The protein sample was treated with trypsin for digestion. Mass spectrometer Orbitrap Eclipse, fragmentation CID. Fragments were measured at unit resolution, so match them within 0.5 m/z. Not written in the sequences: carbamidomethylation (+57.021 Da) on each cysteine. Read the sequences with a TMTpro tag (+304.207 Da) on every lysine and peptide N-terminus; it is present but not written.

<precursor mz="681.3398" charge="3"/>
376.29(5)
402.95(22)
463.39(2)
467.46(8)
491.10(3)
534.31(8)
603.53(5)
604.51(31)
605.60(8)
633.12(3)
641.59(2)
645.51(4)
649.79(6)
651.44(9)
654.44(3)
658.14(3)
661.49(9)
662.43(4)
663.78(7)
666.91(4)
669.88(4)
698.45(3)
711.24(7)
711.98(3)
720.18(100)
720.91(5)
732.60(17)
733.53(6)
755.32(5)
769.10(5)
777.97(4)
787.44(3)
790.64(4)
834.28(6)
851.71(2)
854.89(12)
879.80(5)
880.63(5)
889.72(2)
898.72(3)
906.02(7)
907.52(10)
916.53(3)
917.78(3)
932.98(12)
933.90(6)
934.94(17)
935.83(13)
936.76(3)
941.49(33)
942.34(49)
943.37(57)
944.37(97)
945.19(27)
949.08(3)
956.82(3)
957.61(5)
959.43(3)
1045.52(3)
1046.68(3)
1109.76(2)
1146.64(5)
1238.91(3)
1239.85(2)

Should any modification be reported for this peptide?
Modifications to report: none.

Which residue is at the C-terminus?
Arginine, R.

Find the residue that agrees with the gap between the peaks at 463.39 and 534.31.
Observed difference: 70.92. Matching residue: alanine (A). Residue mass: 71.04.

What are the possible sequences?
{"ALDGAFTEENRAQCR": "99%"}

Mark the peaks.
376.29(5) b1
402.95(22) y6++
463.39(2) y3
467.46(8) y7++
491.10(3) ?
534.31(8) y4
603.53(5) ?
604.51(31) b3
605.60(8) b3 13C
633.12(3) ?
641.59(2) ?
645.51(4) ?
649.79(6) ?
651.44(9) ?
654.44(3) ?
658.14(3) ?
661.49(9) b4
662.43(4) b4 13C
663.78(7) ?
666.91(4) ?
669.88(4) ?
698.45(3) ?
711.24(7) ?
711.98(3) ?
720.18(100) y12++
720.91(5) ?
732.60(17) b5
733.53(6) b5 13C
755.32(5) ?
769.10(5) ?
777.97(4) ?
787.44(3) ?
790.64(4) b12++
834.28(6) ?
851.71(2) ?
854.89(12) b13++
879.80(5) b6
880.63(5) ?
889.72(2) ?
898.72(3) ?
906.02(7) ?
907.52(10) ?
916.53(3) ?
917.78(3) ?
932.98(12) ?
933.90(6) ?
934.94(17) b14++
935.83(13) ?
936.76(3) ?
941.49(33) ?
942.34(49) ?
943.37(57) ?
944.37(97) ?
945.19(27) ?
949.08(3) ?
956.82(3) ?
957.61(5) ?
959.43(3) ?
1045.52(3) ?
1046.68(3) ?
1109.76(2) b8
1146.64(5) ?
1238.91(3) b9
1239.85(2) b9 13C

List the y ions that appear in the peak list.
y3, y4, y6, y7 and y12.

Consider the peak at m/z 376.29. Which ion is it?
The ion observed at m/z 376.29 is b1. It represents the first residue (A), charge 1+.

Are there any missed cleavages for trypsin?
Yes, 1; the enzyme did not cut after R11.